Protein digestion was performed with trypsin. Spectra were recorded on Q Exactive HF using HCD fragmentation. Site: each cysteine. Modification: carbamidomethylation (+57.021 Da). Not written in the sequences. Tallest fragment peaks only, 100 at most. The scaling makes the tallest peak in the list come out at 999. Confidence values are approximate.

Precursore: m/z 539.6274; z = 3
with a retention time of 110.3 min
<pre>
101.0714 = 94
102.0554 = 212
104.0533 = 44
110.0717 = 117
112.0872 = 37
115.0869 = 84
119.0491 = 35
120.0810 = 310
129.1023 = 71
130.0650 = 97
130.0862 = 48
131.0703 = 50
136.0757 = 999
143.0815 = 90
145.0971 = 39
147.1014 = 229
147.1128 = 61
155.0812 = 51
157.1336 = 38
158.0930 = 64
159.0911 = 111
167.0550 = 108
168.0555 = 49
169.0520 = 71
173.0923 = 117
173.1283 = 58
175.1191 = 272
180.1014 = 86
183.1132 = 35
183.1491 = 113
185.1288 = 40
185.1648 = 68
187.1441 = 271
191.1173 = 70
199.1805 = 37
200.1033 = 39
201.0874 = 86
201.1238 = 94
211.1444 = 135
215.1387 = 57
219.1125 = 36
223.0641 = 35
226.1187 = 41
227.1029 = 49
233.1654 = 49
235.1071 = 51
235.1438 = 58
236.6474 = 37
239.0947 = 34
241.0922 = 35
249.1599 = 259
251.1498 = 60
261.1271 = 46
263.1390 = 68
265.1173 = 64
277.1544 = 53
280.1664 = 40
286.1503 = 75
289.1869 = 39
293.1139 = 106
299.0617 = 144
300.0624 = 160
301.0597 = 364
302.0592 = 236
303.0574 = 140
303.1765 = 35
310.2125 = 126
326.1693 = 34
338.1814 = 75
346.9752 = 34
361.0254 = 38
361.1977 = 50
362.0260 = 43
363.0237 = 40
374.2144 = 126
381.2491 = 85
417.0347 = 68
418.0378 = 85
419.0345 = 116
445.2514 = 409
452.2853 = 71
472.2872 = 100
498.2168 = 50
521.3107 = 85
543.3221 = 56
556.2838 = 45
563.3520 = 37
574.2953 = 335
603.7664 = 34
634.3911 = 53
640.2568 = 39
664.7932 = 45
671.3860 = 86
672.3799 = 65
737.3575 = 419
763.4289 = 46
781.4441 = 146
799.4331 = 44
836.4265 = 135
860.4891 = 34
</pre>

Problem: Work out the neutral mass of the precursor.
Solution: With 1.00728 as the proton mass, (m/z − 1.00728) × 3 = 1615.860 Da.

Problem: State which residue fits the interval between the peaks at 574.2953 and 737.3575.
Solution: A residue mass of 163.0633, that of tyrosine (Y), matches the observed gap of 163.0622.

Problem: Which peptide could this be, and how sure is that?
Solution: PLVAASLEVYEAAQR
Posterior probability: 99%

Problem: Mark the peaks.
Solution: immonium Q at 101.0714; immonium E at 102.0554; immonium R-NH3 at 112.0872; immonium Y at 136.0757; y1-NH3 at 158.0930; y1 at 175.1191; a2 at 183.1491; b2 at 211.1444; y2-NH3 at 286.1503; y2 at 303.1765; b3 at 310.2125; y3 at 374.2144; b4 at 381.2491; y4 at 445.2514; b5 at 452.2853; b6-H2O at 521.3107; y5-H2O at 556.2838; y5 at 574.2953; b7-H2O at 634.3911; y6 at 737.3575; b8-H2O at 763.4289; b8 at 781.4441; y7 at 836.4265

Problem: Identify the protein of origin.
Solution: Dynein axonemal heavy chain 7 (CHLRE_02g141606v5, A0A2K3E486), residues 2281 to 2295 (other genes whose proteins hold it: 1).

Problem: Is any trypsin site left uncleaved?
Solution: No missed cleavages.

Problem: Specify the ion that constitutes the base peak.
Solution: m/z: 136.0757 | Ion: immonium Y | Description: the immonium ion of tyrosine